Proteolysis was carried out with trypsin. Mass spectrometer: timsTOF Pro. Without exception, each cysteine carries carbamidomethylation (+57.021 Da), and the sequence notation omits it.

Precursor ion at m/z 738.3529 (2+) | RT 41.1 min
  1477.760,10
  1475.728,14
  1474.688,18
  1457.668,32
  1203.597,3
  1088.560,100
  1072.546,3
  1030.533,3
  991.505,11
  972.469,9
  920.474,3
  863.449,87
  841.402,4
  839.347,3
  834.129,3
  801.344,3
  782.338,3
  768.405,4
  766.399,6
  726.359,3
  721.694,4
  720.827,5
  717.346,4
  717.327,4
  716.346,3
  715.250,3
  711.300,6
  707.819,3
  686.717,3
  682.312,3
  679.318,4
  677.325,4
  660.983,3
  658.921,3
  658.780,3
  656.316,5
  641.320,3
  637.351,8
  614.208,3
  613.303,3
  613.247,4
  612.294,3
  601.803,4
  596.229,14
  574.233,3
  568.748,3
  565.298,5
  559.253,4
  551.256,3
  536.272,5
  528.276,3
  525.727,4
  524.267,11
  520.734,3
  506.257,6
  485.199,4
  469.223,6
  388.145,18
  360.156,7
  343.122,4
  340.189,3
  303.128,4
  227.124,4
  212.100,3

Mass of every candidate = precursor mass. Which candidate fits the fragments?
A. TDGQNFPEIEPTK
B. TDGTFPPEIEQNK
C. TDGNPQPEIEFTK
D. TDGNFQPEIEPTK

C. Matched fragment ions of the b and y series: 1 for A, 1 for B, 11 for C and 3 for D.

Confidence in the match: 99%
Fragment annotation: y4 at 524.267 | y5 +I at 637.351 | y6 +E at 766.399 | y7 +P at 863.449 | y8 +Q at 991.505 | y9 +P at 1088.560 | y10^2+ +N at 601.803 | b4 at 388.145 | b5 +P at 485.199 | b6 +Q at 613.247 | b8 +PE at 839.347 | y4-H2O at 506.257 | y9-NH3^2+ at 536.272 | y12-NH3^2+ at 679.318 | b6-NH3 at 596.229 | PQPEI internal at 565.298 | PEIEFT internal at 717.346